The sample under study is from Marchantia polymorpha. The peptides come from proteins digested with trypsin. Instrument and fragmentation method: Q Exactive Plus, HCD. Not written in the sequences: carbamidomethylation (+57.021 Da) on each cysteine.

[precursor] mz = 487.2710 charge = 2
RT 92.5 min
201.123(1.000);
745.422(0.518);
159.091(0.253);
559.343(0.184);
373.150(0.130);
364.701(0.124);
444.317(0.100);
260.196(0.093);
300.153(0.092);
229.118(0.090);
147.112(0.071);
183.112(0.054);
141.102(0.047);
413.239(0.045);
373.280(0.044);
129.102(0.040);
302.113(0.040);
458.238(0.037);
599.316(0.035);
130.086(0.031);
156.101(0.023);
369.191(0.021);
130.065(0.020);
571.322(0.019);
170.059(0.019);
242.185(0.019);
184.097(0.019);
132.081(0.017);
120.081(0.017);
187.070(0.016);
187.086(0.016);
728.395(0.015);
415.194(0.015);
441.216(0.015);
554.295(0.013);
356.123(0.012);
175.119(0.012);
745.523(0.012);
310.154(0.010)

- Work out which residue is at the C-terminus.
  Lysine, i.e. K.

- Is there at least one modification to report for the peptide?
  No modifications to list.

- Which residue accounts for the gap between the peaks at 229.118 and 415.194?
  Gap: 186.076 | Match: tryptophan (W) | Residue mass: 186.079

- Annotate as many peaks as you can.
  147.112 -> y1 | 260.196 -> y2 | 373.280 -> y3 | 444.317 -> y4 | 559.343 -> y5 | 745.422 -> y6 | 229.118 -> b2 | 415.194 -> b3 | 129.102 -> y1-H2O | 130.086 -> y1-NH3 | 242.185 -> y2-H2O | 728.395 -> y6-NH3 | 364.701 -> y6-NH3++ | 201.123 -> a2 | 187.070 -> int. DA | 300.153 -> int. DAL | 302.113 -> int. WD | 373.150 -> int. WDA | 413.239 -> int. DALL | 159.091 -> immonium W

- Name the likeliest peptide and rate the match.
  DLWDALLK
ID confidence: 99%

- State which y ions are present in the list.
  y1, y2, y3, y4, y5 and y6.

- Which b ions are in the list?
  b2 and b3.